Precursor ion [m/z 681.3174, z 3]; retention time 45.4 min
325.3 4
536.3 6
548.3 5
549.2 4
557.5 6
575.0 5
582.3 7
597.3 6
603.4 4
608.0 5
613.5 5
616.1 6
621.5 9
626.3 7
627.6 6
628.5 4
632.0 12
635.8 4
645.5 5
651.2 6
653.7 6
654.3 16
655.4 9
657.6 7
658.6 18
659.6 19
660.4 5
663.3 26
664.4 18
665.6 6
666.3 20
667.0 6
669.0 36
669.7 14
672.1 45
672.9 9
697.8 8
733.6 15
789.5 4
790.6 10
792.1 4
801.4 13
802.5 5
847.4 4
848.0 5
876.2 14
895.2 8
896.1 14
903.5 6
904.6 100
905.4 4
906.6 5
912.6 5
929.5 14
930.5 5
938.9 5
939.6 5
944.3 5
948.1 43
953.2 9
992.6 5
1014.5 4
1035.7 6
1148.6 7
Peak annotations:
| m/z | ion |
|---|---|
| 557.5 | b11++ |
| 597.3 | y5 |
| 621.5 | b12++ |
| 654.3 | y6 |
| 655.4 | y6 isotope |
| 669.0 | y11++ |
| 733.6 | y13++ |
| 790.6 | y14++ |
| 801.4 | y7 |
| 802.5 | y7 isotope |
| 847.4 | y15++ |
| 876.2 | y16++ |
| 904.6 | y17++ |
| 929.5 | y8 |
| 930.5 | y8 isotope |
| 948.1 | y18++ |
Top hit: FSGGNNAGH[Carbamidomethyl]TIQFGGETYK (prob. 0.70)

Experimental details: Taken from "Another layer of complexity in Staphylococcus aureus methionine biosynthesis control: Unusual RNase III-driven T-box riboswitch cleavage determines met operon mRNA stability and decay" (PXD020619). The sample comes from Staphylococcus aureus subsp. aureus str. Newman. Sample conditions: strain: Newman; material: cells; medium: chemically defined medium without methionine; treatment: methionine addition after methionine deprivation; dose: 10 mM methionine; time: 240 min after methionine addition; method: Orbitrap Elite, label-free. Protein digestion was performed with trypsin. The experiment used CID for fragmentation. Fragment masses are of low resolution, good to about 0.5 m/z.